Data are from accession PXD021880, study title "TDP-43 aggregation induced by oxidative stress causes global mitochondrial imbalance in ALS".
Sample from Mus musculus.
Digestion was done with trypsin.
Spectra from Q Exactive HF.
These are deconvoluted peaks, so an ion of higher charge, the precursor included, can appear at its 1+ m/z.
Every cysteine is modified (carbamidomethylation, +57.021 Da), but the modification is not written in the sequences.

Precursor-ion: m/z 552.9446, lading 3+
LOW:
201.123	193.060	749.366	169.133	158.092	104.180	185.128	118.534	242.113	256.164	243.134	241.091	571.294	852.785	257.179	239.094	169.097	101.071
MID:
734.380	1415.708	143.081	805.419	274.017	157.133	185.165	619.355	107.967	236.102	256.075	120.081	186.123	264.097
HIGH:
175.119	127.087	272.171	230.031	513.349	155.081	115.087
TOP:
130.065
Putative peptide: GPSPASCMDQLPIKR
Confidence: 90%
Formula: C69H117N21O22S2
Monoisotopic mass: 1655.8123 Da
Mass error: -0.2 ppm
Explained intensity: 26%
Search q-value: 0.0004
From protein: Synaptotagmin-11 (Syt11, Q9R0N3)
Order not shown by the fragments: G1-P2, P4-L11, P12-K14
Annotation: 101.071 (immonium Q), 127.087 (a2), 155.081 (b2), 158.092 (y1-NH3), 175.119 (y1), 242.113 (b3), 257.179 (y4^2+), 513.349 (y4), 1415.708 (y12)